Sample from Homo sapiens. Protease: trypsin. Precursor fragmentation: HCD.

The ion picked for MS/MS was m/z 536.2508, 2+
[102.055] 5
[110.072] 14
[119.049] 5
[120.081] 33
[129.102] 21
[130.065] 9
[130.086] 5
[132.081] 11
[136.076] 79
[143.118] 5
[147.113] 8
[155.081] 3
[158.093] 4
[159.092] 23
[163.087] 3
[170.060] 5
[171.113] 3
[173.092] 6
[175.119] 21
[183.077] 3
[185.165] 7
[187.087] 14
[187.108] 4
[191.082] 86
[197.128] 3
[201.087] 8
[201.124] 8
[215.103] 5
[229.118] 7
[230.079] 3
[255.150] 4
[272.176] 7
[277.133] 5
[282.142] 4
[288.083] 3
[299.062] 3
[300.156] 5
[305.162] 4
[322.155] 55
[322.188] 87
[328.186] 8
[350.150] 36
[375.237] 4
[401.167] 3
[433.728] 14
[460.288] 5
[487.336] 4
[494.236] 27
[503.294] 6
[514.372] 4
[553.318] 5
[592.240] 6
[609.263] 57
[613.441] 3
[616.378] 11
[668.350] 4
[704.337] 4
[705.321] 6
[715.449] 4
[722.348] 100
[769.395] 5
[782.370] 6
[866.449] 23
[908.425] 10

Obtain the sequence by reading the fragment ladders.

At charge 2+, a precursor m/z of 536.2508 gives a neutral mass of 1070.487 Da.

Reading from the C-terminal end, the y series starts at water plus a proton (19.018):
y1 175.119: +156.101 = R
y2 322.188: +147.069 = F
y4 494.236: +172.048 = perhaps D + G (order unknown)
y5 609.263: +115.027 = tentatively D
y6 722.348: +113.085 = L/I
y7 908.425: +186.077 = W
From the final y ion to the full peptide (MH+): 163.07 = Y

From these steps alone: YWL[115.027 Da][172.048 Da]FR. Mass does not tell L from I, so L stands for either.

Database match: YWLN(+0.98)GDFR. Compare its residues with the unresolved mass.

115.027 Da is N(+0.98), whose residues add up to 115.027.
172.048 Da is GD, whose residues add up to 172.048.
The peptide's calculated mass is 1070.482 Da.

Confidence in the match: 0.99
Explained peaks:
- immonium F, 120.081
- immonium Y, 136.076
- y1-NH3, 158.093
- immonium W, 159.092
- y1, 175.119
- internal-LN(+0.98)-CO, 201.124
- internal-LN(+0.98), 229.118
- internal-N(+0.98)GD, 288.083
- y2-NH3, 305.162
- a2, 322.155
- y2, 322.188
- b2, 350.150
- internal-LN(+0.98)GD, 401.167
- y4, 494.236
- y5-NH3, 592.240
- y5, 609.263
- y6-H2O, 704.337
- y6-NH3, 705.321
- y6, 722.348
- y7, 908.425